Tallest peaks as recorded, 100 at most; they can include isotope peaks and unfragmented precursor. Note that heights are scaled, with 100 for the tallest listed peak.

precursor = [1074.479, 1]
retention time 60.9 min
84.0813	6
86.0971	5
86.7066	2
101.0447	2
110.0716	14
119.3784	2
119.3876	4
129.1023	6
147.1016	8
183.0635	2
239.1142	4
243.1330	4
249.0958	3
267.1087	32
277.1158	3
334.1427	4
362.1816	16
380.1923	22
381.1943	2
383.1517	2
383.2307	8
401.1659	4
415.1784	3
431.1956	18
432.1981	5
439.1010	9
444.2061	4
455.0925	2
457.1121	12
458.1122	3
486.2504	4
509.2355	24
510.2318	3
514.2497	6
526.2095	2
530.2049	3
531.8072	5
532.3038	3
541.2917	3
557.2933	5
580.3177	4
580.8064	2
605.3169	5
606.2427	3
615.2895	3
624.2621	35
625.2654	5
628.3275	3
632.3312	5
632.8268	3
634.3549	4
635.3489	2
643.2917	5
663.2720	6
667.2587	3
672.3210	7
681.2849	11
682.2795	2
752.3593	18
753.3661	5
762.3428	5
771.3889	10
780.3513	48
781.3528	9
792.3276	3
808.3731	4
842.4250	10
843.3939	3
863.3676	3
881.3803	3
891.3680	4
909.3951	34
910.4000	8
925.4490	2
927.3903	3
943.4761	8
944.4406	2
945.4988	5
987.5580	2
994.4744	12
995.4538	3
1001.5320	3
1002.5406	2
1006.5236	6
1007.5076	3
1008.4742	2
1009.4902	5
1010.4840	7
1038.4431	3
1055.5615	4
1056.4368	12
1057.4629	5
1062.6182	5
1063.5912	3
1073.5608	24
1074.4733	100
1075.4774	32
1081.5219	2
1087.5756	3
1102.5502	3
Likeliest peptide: HEIEDGVEF
Match confidence: near certain, 99%
PTMs: none | Formula: C47H67N11O18 | Monoisotopic mass: 1073.4666 Da | Share of listed intensity explained: 54% | From protein: Death-associated protein kinase 2 (DAPK2, Q9UIK4) | Protein positions: 176-184 | Observed mass: 1073.472 Da
Marked peaks:
immonium L/I	86.0971
immonium H	110.0716
a2	239.1142
EI internal	243.1330
b2	267.1087
y2-H2O	277.1158
b3	380.1923
b3 isotope	381.1943
EDGV internal	401.1659
b4	509.2355
b5	624.2621
b5 isotope	625.2654
b6-H2O	663.2720
b6	681.2849
a7	752.3593
a7 isotope	753.3661
b7-H2O	762.3428
b7	780.3513
b7 isotope	781.3528
y7	808.3731
b8	909.3951
b8 isotope	910.4000
p	1074.4733
p isotope	1075.4774

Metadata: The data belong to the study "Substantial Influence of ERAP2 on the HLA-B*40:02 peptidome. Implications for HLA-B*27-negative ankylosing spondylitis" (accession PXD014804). The sample analysed here came from Homo sapiens. The sample: strain: HMy2.C1R transfected with HLA-B*40:02; material: B lymphoblastoid cells; extract: HLA class I-bound peptides (W6/32 immunoaffinity, acid elution). No enzymatic digestion preceded the measurement of these peptides. Instrument = Q Exactive; fragmentation = HCD.